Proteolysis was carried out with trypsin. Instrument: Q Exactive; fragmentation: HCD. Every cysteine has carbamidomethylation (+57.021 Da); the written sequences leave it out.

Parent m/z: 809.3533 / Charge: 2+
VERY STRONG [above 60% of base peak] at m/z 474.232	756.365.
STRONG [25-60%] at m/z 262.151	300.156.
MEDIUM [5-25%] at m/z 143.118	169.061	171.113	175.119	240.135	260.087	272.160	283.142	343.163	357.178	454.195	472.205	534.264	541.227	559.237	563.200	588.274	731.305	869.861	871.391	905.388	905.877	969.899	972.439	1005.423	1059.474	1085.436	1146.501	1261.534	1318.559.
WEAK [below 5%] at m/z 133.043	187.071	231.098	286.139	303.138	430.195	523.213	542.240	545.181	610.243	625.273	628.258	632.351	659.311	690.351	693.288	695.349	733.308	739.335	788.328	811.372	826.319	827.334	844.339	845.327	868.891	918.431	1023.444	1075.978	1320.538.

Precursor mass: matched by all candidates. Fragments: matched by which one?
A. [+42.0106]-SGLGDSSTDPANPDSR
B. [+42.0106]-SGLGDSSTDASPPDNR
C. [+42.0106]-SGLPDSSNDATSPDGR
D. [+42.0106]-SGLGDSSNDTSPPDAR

Answer: A

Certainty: very strong, 99%
Fragment ions:
175.119  y1
262.151  y2
474.232  y4
588.274  y5
659.311  y6
756.365  y7
871.391  y8
972.439  y9
1059.474  y10
1146.501  y11
1261.534  y12
1318.559  y13
187.071  b2
300.156  b3
357.178  b4
472.205  b5
559.237  b6
739.335  y7-NH3
169.061  b2-H2O
454.195  b5-H2O
541.227  b6-H2O
628.258  b7-H2O
844.339  b9-H2O
272.160  a3
143.118  int(GL-CO)
171.113  int(GL)
260.087  int(GDS)
283.142  int(PAN)
286.139  int(LGD)
343.163  int(GLGD)